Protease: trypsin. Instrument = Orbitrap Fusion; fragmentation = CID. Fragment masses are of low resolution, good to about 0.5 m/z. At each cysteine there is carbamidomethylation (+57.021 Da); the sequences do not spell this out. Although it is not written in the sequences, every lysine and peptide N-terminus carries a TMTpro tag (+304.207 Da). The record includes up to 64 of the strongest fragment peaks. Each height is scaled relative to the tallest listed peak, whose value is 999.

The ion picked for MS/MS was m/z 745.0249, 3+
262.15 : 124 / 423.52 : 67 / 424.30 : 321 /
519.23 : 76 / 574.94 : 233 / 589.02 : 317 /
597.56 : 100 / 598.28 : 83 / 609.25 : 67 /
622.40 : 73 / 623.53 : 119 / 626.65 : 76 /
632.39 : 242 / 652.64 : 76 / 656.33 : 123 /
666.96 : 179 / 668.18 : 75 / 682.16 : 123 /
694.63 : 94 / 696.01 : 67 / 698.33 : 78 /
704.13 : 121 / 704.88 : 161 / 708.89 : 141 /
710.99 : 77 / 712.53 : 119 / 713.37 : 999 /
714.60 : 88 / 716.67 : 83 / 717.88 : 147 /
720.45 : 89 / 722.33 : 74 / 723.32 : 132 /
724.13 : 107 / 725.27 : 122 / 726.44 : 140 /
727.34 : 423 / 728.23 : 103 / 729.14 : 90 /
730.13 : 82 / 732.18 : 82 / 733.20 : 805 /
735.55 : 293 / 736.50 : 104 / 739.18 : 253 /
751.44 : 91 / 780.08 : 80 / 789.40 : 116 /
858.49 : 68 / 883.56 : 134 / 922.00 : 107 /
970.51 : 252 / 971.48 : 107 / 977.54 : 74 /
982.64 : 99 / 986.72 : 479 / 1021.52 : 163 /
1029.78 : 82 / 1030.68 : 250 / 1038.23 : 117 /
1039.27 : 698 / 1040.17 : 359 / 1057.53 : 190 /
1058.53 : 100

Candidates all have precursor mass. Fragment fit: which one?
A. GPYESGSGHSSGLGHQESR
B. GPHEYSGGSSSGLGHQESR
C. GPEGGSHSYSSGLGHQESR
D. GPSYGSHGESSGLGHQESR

The peptide is GPYESGSGHSSGLGHQESR (A). Matching the b and y ions to the spectrum gives 21 for A, 15 for B, 15 for C and 16 for D.

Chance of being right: 0.99
Fragment ions: 262.15 y2; 519.23 y4; 589.02 b9++; 598.28 y11++; 622.40 b3; 623.53 b10-H2O++; 626.65 y12++; 632.39 b10++; 656.33 y5; 666.96 b11-H2O++; 698.33 y14++; 713.37 y6; 739.18 precursor-H2O+++; 751.44 b4; 789.40 b14++; 883.56 y8; 922.00 b16++; 970.51 y9; 971.48 y9 M+1; 977.54 b17-H2O++; 982.64 b7; 986.72 b17++; 1057.53 y10; 1058.53 y10 M+1